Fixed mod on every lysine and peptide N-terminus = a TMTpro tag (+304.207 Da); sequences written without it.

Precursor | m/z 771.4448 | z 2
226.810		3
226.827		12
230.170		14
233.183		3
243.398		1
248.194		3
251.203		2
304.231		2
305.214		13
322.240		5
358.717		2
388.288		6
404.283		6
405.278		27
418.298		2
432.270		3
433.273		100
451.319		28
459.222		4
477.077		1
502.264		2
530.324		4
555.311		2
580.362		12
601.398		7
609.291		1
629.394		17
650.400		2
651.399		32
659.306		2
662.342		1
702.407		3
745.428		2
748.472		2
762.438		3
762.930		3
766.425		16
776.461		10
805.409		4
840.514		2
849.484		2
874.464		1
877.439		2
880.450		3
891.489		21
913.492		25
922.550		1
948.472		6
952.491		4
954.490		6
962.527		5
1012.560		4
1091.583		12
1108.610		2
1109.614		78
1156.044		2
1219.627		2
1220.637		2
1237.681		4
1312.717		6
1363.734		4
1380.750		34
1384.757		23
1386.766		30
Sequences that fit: {"QPVFDAEK": "99%"}
Modified residues: only the fixed ones
Molecular formula: C58[13C]14H114N12[15N]4O20
Monoisotopic mass: 1540.8746 Da
Precursor error: +0.3 ppm
Matched intensity: 65%
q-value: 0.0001
Measured neutral mass: 1540.875 Da
Order taken from the database: none
Labelled peaks: 433.273 = b1 | 1109.614 = y7 | 651.399 = y3 | 451.319 = y1 | 405.278 = a1 | 913.492 = y5 | 891.489 = b5 | 629.394 = b3 | 766.425 = y4 | 305.214 = intact tag | 580.362 = y2 | 776.461 = b4 | 601.398 = a3 | 962.527 = b6 | 459.222 = internal PVFD | 530.324 = b2 | 1012.560 = y6 | 762.438 = parent-H2O++ | 762.930 = parent-NH3++ | 555.311 = y7++ | 748.472 = a4 | 659.306 = internal PVFDAE | 874.464 = b5-NH3

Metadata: Digestion was done with trypsin. Instrument: Orbitrap Fusion Lumos.